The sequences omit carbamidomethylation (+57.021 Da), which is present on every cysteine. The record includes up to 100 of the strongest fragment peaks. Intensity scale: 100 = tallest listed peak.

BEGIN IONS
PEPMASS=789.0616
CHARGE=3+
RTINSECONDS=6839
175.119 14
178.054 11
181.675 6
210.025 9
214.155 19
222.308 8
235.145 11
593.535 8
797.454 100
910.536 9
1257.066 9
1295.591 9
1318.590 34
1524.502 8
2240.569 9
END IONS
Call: SADECRTLWAQHIPVPSLER (60%)
Observed mass: 2364.163 Da
Fragment assignments: 175.119 is y1, 797.454 is y7, 910.536 is y8, 1318.590 is b11

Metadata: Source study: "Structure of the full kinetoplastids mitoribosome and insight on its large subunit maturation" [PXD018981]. The study covers Leishmania tarentolae and Trypanosoma cruzi cruzi. Proteolytic enzyme: trypsin. Instrument for these spectra: Q Exactive.